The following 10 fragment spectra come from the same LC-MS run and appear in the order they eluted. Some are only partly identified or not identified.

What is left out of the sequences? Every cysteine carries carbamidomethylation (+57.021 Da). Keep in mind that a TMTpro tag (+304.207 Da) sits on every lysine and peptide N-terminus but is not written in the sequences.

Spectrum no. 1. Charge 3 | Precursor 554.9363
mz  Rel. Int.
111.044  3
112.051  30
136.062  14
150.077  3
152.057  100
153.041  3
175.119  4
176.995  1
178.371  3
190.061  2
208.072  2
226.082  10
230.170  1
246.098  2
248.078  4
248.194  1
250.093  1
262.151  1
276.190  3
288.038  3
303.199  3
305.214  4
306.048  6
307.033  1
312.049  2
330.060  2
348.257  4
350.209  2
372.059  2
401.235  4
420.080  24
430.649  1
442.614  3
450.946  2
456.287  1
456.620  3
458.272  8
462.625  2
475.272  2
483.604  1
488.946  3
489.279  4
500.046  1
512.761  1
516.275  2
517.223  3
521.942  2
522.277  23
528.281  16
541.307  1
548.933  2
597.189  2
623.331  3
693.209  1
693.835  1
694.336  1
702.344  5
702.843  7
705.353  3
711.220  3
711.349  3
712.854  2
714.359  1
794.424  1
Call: SSSGMGGRT(+79.97)PVSR (prob. 0.90)
Fragment annotation: 175.119: y1, 262.151: y2, 305.214: whole tag, 458.272: y4, 512.761: b8++, 522.277: precursor-H3PO4+++, 541.307: y5-H3PO4, 548.933: precursor-H2O+++, 623.331: b4

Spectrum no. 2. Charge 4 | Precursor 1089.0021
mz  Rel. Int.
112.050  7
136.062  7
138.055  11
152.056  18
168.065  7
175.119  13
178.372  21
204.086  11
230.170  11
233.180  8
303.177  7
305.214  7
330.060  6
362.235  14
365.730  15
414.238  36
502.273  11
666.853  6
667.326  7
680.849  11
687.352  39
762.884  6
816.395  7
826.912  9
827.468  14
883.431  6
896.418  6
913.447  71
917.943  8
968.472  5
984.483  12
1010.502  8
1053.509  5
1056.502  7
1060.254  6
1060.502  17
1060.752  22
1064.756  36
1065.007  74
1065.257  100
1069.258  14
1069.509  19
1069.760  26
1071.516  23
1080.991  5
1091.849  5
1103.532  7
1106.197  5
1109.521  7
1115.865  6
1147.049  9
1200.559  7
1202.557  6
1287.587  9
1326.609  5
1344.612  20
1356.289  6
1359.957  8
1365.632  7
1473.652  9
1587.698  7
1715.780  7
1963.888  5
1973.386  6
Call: GPPRNY(+79.97)QQNYQNSESGEKNEGSESAPEGQAQQR (prob. 0.45) or GPPRNYQQNYQNS(+79.97)ESGEKNEGSESAPEGQAQQR (prob. 0.35) or GPPRNYQQNYQNSES(+79.97)GEKNEGSESAPEGQAQQR (prob. 0.15) or GPPRNYQQNY(+79.97)QNSESGEKNEGSESAPEGQAQQR (prob. 0.05)
The peaks do not settle the modification site.
Fragment annotation, assuming the first: 175.119: y1, 303.177: y2, 305.214: whole tag, 362.235: b1, 502.273: y4, 687.352: y6, 816.395: y7, 896.418: y8-NH3, 913.447: y8, 984.483: y9, 1010.502: y16++, 1053.509: y10-H2O, 1069.509: b6, 1071.516: y10, 1103.532: y18++, 1147.049: y19++, 1200.559: y11, 1202.557: y20-H2O++, 1287.587: y12, 1326.609: y13-H2O, 1344.612: y13, 1473.652: y14, 1587.698: y15

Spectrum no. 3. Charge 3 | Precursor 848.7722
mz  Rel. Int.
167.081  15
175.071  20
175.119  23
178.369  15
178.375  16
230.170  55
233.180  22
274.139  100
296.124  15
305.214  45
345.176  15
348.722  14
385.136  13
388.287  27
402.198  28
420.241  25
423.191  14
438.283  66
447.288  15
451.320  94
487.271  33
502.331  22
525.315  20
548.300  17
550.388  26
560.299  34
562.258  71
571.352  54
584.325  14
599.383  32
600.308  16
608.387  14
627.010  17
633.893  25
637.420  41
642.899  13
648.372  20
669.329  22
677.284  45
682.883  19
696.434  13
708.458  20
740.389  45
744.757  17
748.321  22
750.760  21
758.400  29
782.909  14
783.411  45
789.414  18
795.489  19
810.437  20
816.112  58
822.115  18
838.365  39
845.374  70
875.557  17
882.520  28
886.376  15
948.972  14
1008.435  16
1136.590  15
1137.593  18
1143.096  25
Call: NEKS(+79.97)EEEQSSASVK (prob. 0.99)
Fragment annotation: 305.214: whole tag, 451.320: y1, 525.315: b4-H3PO4++, 548.300: b2, 550.388: y2, 637.420: y3, 708.458: y4, 782.909: b8-H3PO4++, 795.489: y5, 816.112: precursor-H3PO4+++, 882.520: y6, 948.972: b12-H3PO4++

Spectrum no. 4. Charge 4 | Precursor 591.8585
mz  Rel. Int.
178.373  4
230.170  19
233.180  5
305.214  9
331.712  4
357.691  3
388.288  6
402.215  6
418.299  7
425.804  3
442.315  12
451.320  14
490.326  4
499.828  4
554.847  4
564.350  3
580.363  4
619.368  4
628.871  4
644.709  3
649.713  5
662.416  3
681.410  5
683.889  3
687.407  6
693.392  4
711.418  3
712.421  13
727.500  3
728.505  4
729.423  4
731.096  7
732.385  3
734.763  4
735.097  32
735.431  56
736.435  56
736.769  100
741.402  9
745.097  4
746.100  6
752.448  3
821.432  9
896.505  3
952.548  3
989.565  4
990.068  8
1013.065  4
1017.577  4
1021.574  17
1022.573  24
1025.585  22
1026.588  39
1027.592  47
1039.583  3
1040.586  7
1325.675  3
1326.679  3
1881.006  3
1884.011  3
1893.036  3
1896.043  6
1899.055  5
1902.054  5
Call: LKEEEEDKK (prob. 0.90)
Fragment annotation: 305.214: whole tag, 418.299: b1, 425.804: b2++, 442.315: y2++, 451.320: y1, 490.326: b3++, 499.828: y3++, 554.847: b4++, 564.350: y4++, 619.368: b5++, 628.871: y5++, 649.713: y8+++, 683.889: b6++, 693.392: y6++, 741.402: b7++

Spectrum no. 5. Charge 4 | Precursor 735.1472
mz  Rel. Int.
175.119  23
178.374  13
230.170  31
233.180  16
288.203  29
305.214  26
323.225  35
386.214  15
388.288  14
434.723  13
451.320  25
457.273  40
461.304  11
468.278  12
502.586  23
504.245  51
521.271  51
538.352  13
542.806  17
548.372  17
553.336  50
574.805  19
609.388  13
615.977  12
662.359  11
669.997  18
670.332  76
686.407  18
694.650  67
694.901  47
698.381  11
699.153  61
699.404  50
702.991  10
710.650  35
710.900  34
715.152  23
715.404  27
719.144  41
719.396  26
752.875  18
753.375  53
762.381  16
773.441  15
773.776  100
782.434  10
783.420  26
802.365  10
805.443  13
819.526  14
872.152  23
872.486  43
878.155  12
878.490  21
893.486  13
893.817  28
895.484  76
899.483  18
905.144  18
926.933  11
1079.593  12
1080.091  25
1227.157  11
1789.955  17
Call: M(+15.99)S(+79.97)PKPELTEDQKQEIR (prob. 0.90)
Fragment annotation: 175.119: y1, 288.203: y2, 305.214: whole tag, 521.271: b2-H3PO4, 553.336: y6++, 574.805: b4++, 710.650: precursor-H3PO4++++, 710.900: precursor-H3PO4++++ 13C, 719.144: precursor-CH4SO++++, 719.396: precursor-CH4SO++++ 13C, 773.776: y14+++, 782.434: y10++, 895.484: y12++, 1789.955: y12

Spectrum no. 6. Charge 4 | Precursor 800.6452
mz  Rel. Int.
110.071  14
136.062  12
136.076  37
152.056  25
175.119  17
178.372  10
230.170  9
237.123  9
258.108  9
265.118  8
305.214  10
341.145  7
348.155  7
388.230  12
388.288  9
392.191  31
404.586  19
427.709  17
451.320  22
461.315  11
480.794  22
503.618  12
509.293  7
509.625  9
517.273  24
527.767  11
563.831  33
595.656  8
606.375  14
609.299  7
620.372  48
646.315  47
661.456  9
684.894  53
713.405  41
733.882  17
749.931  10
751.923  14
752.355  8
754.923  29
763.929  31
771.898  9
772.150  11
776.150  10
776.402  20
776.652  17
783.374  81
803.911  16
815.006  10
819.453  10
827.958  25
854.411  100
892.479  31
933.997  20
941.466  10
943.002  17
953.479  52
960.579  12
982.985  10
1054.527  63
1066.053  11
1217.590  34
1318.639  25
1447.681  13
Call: RPLTTSPS(+79.97)LEGTQETYTVAHEENVR (prob. 0.98)
Fragment annotation: 110.071: imm(H), 136.076: imm(Y), 175.119: y1, 237.123: internal TY-CO, 258.108: internal QE, 265.118: internal TY, 305.214: whole tag, 388.230: y3, 392.191: y6++, 427.709: y7++, 461.315: b1, 480.794: b6++, 517.273: y4, 527.767: y9++, 563.831: b8-H3PO4++, 609.299: y10++, 620.372: b9-H3PO4++, 646.315: y5, 684.894: b10-H3PO4++, 713.405: b11-H3PO4++, 733.882: b10++, 763.929: b12-H3PO4++, 776.150: precursor-H3PO4++++, 776.402: precursor-H3PO4++++ 13C, 776.652: precursor-H3PO4++++ 13C2, 783.374: y6, 803.911: b12-H2O++, 827.958: b13-H3PO4++, 854.411: y7, 892.479: b14-H3PO4++, 941.466: b14++, 943.002: b15-H3PO4++, 953.479: y8, 960.579: b6, 982.985: b15-H2O++, 1054.527: y9, 1217.590: y10, 1318.639: y11, 1447.681: y12

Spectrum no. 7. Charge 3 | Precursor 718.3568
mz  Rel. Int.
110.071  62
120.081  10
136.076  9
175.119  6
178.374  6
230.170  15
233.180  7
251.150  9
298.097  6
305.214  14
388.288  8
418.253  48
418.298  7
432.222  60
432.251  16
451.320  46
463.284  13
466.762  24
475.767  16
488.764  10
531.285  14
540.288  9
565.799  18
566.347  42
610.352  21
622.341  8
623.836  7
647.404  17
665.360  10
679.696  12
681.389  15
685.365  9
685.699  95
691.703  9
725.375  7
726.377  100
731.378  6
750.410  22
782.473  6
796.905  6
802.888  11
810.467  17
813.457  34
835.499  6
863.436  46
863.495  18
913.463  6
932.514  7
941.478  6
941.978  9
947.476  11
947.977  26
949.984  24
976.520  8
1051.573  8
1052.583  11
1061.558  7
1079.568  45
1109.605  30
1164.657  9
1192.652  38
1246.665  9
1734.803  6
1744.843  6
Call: GTFAS(+79.97)LSELHCDK (prob. 0.95)
Fragment annotation: 110.071: imm(H), 120.081: imm(F), 251.150: internal LH, 298.097: internal HC, 305.214: whole tag, 432.222: y4++, 451.320: y1, 463.284: b2, 488.764: y5++, 566.347: y2, 610.352: b3, 665.360: b10-H3PO4++, 681.389: b4, 685.699: precursor-H3PO4+++, 726.377: y3, 750.410: b5-H3PO4, 796.905: y11-H3PO4++, 802.888: b12-H3PO4++, 863.436: y4, 863.495: b6-H3PO4, 976.520: y5, 1079.568: b8-H3PO4, 1192.652: b9-H3PO4

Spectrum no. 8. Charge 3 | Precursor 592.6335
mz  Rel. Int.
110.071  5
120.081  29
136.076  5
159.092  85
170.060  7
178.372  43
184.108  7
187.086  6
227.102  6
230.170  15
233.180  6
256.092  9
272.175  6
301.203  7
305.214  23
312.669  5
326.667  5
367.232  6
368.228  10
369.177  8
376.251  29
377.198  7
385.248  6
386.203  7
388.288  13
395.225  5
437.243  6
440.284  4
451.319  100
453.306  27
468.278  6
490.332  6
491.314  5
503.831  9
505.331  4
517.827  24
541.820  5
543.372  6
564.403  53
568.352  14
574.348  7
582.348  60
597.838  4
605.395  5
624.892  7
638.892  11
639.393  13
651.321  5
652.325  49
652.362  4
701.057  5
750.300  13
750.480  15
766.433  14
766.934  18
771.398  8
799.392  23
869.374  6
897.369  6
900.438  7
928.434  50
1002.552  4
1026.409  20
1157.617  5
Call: YS(+79.97)DFEWLK (prob. 0.99)
Fragment annotation: 120.081: imm(F), 136.076: imm(Y), 159.092: imm(W), 305.214: whole tag, 367.232: y3-NH3++, 440.284: a1, 451.319: y1, 468.278: b1, 564.403: y2, 652.325: b3-H3PO4, 750.300: b3, 750.480: y3, 799.392: b4-H3PO4, 869.374: a4, 897.369: b4, 928.434: b5-H3PO4, 1026.409: b5

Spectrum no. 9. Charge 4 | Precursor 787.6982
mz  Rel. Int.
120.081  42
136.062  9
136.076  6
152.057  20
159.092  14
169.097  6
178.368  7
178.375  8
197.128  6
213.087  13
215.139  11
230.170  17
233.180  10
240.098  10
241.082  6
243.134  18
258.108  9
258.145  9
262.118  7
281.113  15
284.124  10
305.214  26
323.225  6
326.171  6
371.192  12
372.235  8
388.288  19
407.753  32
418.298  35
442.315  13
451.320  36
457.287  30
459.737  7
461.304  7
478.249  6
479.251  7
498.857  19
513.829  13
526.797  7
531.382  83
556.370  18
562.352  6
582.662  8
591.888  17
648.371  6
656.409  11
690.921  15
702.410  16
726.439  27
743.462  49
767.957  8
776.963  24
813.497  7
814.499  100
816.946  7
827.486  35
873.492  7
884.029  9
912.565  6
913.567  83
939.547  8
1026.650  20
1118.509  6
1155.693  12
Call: LLPDAVLEQLTTAS(+79.97)EADIKK (prob. 0.99)
Fragment annotation: 197.128: internal LT-H2O, 213.087: internal PD, 215.139: internal LT, 240.098: internal EQ-H2O, 243.134: internal LE, 258.108: internal EQ, 284.124: internal PDA, 305.214: whole tag, 326.171: internal LPD, 371.192: internal LEQ, 418.298: b1, 442.315: y2++, 451.320: y1, 498.857: y3++, 531.382: b2, 556.370: y4++, 591.888: y5++, 656.409: y6++, 690.921: y7-H3PO4++, 726.439: y8-H3PO4++, 743.462: b4, 776.963: y9-H3PO4++, 814.499: b5, 816.946: y9-H2O++, 827.486: y10-H3PO4++, 884.029: y11-H3PO4++, 913.567: b6, 1026.650: b7, 1155.693: b8

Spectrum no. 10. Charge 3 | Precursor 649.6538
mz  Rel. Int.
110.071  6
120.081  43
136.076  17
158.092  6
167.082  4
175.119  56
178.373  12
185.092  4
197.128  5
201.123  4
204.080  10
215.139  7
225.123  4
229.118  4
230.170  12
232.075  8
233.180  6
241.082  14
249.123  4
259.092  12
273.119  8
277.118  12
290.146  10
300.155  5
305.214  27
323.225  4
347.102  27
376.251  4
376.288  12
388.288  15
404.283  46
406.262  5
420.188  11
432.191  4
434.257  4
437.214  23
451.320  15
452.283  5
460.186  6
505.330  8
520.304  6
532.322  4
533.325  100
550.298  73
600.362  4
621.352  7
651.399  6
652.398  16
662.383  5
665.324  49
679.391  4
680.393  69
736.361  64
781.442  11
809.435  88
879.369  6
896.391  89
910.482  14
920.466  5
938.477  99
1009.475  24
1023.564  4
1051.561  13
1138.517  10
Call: VEFEELCADLFDR (prob. 0.99)
Fragment annotation: 120.081: imm(F), 158.092: y1-NH3, 175.119: y1, 201.123: internal DL-CO, 204.080: internal CA-CO, 229.118: internal DL, 232.075: internal CA, 241.082: internal EE-H2O, 249.123: internal EF-CO, 259.092: internal EE, 273.119: y2-NH3, 277.118: internal EF, 290.146: y2, 300.155: internal ADL, 305.214: whole tag, 347.102: internal CAD, 376.288: a1, 404.283: b1, 420.188: y3-NH3, 437.214: y3, 460.186: internal LCAD, 505.330: a2, 533.325: b2, 550.298: y4, 652.398: a3, 662.383: b3-H2O, 665.324: y5, 680.393: b3, 736.361: y6, 781.442: a4, 809.435: b4, 879.369: y7-NH3, 896.391: y7, 910.482: a5, 920.466: b5-H2O, 938.477: b5, 1009.475: y8, 1023.564: a6, 1051.561: b6, 1138.517: y9

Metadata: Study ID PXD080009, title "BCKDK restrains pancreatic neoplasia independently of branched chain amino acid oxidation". The origin of the sample is Mus musculus. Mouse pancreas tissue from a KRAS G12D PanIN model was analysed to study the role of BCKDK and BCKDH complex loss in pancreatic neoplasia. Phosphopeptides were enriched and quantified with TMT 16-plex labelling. Pancreas ground under liquid nitrogen, lysed with SDC, S-trap tryptic digestion, TMTpro 16-plex labelling, Fe-NTA phosphopeptide enrichment, nanoLC Orbitrap Fusion Lumos with FAIMS, DDA hrMS2. Recorded for this sample: material: pancreas tissue; extract: phosphopeptide enrichment (Fe-NTA). The proteins underwent trypsin digestion. Acquired on Orbitrap Fusion Lumos with HCD.